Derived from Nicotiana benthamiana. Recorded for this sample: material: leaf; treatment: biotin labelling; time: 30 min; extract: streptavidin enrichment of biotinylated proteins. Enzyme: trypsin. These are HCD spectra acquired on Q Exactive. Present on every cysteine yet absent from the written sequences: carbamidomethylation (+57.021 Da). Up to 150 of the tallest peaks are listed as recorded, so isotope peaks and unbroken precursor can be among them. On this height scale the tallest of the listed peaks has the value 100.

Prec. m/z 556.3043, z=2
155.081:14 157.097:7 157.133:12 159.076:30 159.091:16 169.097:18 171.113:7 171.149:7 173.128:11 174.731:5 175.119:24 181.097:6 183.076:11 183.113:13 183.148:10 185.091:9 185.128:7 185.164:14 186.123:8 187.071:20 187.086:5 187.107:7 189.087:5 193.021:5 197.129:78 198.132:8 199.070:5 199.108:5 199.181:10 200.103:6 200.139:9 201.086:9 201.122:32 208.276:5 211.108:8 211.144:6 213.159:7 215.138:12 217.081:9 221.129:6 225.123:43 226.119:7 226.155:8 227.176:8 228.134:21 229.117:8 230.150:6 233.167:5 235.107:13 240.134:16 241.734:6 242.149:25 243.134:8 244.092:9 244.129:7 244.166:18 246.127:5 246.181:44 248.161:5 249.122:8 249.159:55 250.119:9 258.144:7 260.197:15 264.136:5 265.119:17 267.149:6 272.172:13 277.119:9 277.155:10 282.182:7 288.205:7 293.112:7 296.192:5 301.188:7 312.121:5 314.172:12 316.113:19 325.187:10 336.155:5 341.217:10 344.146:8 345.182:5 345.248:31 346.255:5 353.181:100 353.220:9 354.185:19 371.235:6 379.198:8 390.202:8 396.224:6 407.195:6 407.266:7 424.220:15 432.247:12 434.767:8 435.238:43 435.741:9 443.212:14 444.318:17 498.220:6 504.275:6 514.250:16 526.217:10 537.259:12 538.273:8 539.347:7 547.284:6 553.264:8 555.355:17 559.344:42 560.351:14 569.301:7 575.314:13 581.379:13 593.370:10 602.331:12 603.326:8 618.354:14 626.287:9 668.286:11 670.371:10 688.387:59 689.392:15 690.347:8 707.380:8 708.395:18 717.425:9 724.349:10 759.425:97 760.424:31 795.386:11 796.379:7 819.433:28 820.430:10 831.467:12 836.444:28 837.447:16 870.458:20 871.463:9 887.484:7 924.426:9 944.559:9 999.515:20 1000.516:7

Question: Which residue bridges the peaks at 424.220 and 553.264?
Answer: The spacing of 129.044 matches glutamate (E), whose residue mass is 129.043.

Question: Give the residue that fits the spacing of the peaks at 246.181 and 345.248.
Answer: Observed difference: 99.067. Matching residue: valine (V). Residue mass: 99.068.

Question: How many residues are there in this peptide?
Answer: The peptide has 10 residues.

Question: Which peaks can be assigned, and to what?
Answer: {"197.129": "a2", "198.132": "a2 M+1", "225.123": "b2", "246.181": "y2", "314.172": "int DVV", "316.113": "int AED", "325.187": "a3", "336.155": "b3-NH3", "344.146": "int EDV", "345.248": "y3", "353.181": "b3", "354.185": "b3 M+1", "396.224": "a4", "407.195": "b4-NH3", "424.220": "b4", "435.238": "y8-H2O^2", "435.741": "y8-H2O^2 M+1", "443.212": "int EDVV", "444.318": "y4", "553.264": "b5", "559.344": "y5", "560.351": "y5 M+1", "668.286": "b6", "670.371": "y6-H2O", "688.387": "y6", "689.392": "y6 M+1", "759.425": "y7", "760.424": "y7 M+1", "870.458": "y8-NH3", "871.463": "y8-NH3 M+1", "887.484": "y8"}

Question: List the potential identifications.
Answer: (-17.03)-QLQAEDVVVK
P(correct): 99%
Close rivals: n/a

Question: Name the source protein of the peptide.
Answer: Small ribosomal subunit protein bS1c (LOC104248747, A0A1U7YJQ4, Nicotiana sylvestris), residues 185 to 194 (shared; other genes: 1).